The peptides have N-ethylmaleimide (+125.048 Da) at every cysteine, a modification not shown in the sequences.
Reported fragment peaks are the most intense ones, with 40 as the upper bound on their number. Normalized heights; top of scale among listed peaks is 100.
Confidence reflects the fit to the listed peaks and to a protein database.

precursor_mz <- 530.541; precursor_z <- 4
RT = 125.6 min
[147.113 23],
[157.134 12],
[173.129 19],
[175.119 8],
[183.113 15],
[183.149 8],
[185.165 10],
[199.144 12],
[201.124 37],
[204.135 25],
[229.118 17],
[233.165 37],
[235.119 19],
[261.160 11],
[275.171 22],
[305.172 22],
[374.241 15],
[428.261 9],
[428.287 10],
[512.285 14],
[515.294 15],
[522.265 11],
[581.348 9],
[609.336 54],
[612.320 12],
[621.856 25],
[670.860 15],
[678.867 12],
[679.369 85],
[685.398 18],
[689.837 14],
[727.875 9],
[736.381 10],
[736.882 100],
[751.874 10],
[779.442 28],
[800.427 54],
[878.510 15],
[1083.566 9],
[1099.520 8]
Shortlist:
  KYEIKDTYSIVVAPHLDK	very likely, 90%
Elemental formula: C98H155N23O29
Intensity explained: 21%
Bonds covered: 5 of 17
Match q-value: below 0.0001
From protein: Ubiquitin carboxyl-terminal hydrolase (Usp5, Q9VZU7)
Precursor neutral mass: 2118.135 Da
Labelled peaks: 147.113 = y1; 305.172 = y5++; 512.285 = y4; 609.336 = y5; 612.320 = b10-H2O++; 670.860 = b11++; 779.442 = y7; 878.510 = y8

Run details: The specimen is from Drosophila melanogaster. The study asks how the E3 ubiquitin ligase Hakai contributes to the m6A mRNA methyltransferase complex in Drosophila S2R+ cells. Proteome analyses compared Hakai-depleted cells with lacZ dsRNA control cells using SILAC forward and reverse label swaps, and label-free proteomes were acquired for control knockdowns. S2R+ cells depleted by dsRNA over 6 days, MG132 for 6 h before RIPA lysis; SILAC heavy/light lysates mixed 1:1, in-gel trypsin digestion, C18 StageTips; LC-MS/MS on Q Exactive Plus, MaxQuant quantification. Experimental condition: strain: S2R+; material: cells; genotype: control knockdown (lacZ dsRNA). Digestion: trypsin. The peptide ions were fragmented by HCD; the mass spectrometer was Q Exactive Plus.